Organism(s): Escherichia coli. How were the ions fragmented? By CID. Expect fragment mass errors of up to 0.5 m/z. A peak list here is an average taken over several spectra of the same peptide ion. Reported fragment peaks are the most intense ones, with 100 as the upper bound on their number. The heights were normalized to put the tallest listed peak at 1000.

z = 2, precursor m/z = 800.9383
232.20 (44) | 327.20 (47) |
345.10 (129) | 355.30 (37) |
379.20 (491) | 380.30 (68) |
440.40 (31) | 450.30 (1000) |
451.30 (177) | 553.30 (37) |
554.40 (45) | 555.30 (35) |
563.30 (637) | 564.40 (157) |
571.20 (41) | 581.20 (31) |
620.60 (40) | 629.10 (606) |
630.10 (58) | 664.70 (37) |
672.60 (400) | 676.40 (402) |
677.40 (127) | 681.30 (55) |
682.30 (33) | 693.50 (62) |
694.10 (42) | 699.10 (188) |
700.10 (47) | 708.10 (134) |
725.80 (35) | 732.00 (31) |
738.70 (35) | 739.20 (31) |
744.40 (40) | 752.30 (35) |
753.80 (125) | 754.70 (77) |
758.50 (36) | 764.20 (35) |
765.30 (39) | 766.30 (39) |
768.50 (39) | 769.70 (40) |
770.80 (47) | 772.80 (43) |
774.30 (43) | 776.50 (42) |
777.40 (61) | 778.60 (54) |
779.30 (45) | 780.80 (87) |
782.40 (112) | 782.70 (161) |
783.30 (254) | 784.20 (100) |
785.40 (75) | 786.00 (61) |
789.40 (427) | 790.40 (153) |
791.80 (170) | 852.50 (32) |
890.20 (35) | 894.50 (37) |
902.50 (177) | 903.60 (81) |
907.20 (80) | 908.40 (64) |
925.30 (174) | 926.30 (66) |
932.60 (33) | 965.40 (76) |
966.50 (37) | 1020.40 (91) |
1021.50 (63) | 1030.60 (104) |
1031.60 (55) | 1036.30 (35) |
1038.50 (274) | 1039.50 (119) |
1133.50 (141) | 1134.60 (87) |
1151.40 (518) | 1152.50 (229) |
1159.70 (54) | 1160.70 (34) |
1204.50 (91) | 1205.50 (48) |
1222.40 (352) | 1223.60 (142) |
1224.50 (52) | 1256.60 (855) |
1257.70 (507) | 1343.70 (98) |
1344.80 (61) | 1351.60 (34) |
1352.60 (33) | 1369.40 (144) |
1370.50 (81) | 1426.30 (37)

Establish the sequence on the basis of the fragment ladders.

The precursor has m/z 800.9383 and charge 2+, which gives a neutral mass of 1599.862 Da.

y series from the C-terminal end, starting value H2O + H+ (19.018):
y2 232.20: +213.18 = a gap that could be G + R, or N + V
y3 379.20: +147.00 = F
y4 450.30: +71.10 = A
y5 563.30: +113.00 = L/I
y6 676.40: +113.10 = L/I
y7 789.40: +113.00 = L/I
y8 902.50: +113.10 = L/I
y9 1030.60: +128.10 = K/Q
y10 1159.70: +129.10 = E
y11 1256.60: +96.90 = P
y12 1343.70: +87.10 = S
Final y -> MH+: 257.17 = a gap that could be A + W, or E + K/Q, or R + T

b ions read from the N-terminal end; the starting point is a proton (1.007):
b? 345.10: +344.09 = unidentified residues
b? 571.20: +226.10 = a gap that could be E + P, or L/I + L/I
b? 699.10: +127.90 = K/Q
b? 925.30: +226.20 = a gap that could be E + P, or L/I + L/I
b? 1038.50: +113.20 = L/I
b? 1151.40: +112.90 = L/I
b? 1222.40: +71.00 = A
b? 1369.40: +147.00 = F
Gap between the last b ion and the whole peptide (MH+, less water): 213.46 = a gap that could be G + R, or N + V

That gives [257.17]SPE(K/Q)LLLLAF[213.18]; these steps do not settle the rest. Mass does not tell L from I, so L stands for either.

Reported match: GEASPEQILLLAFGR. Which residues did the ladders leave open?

Gap 257.17 -> GEA (257.101)
Gap 213.18 -> GR (213.123)
Peptide mass: 1599.862 Da (calculated).

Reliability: 99%
Annotation:
mz,ion
232.20,y2
345.10,b4
379.20,y3
380.30,y3 13C
450.30,y4
451.30,y4 13C
563.30,y5
564.40,y5 13C
571.20,b6
629.10,y11++
672.60,y12++
676.40,y6
677.40,y6 13C
681.30,b7-H2O
699.10,b7
700.10,b7 13C
708.10,y13++
789.40,y7
790.40,y7 13C
791.80,p-H2O++
902.50,y8
903.60,y8 13C
925.30,b9
926.30,b9 13C
1020.40,b10-H2O
1030.60,y9
1031.60,y9 13C
1038.50,b10
1039.50,b10 13C
1133.50,b11-H2O
1151.40,b11
1152.50,b11 13C
1159.70,y10
1160.70,y10 13C
1204.50,b12-H2O
1222.40,b12
1223.60,b12 13C
1256.60,y11
1257.70,y11 13C
1343.70,y12
1344.80,y12 13C
1351.60,b13-H2O
1369.40,b13
1370.50,b13 13C